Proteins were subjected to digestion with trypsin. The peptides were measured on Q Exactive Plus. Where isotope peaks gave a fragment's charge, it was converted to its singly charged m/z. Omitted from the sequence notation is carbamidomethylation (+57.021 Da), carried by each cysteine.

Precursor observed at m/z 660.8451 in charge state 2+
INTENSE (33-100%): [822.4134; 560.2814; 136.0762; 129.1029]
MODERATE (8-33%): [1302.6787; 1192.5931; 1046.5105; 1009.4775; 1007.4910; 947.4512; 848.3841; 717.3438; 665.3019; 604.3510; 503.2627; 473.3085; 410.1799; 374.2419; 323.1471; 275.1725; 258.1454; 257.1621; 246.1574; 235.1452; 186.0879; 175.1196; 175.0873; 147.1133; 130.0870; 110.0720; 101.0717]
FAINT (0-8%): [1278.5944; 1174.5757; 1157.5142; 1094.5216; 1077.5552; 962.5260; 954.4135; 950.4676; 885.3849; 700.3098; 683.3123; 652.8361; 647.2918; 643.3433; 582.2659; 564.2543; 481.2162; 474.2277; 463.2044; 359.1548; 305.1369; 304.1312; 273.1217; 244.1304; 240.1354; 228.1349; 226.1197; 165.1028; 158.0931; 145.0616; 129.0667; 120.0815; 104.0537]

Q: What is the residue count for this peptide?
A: 12 residues long.

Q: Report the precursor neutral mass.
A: From (m/z − 1.00728) × 2 we get 1319.676 Da.

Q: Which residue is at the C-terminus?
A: Residue: lysine (K).

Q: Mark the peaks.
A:
y1 147.1133
y2 275.1725
y3 374.2419
y4 473.3085
y5 604.3510
y9 962.5260
y10 1077.5552
y11 1192.5931
b2 244.1304
b3 359.1548
b7 717.3438
b8 848.3841
b9 947.4512
b9++ 474.2277
b10 1046.5105
b11 1174.5757
y1-H2O 129.1029
y1-NH3 130.0870
y2-H2O 257.1621
y2-NH3 258.1454
b2-H2O 226.1197
b7-NH3 700.3098
Imm-Q 101.0717
Imm-M 104.0537

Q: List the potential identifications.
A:
- KDDGSTIMVVQK: 0.99

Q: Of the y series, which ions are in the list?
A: y1, y2, y3, y4, y5, y9, y10 and y11.

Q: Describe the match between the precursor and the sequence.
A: The theoretical m/z is 660.8450, which gives an error of +0.1 ppm.

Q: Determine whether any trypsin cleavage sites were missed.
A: 1 left uncut: after K1.

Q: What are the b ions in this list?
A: b2, b3, b7, b8, b9, b10 and b11.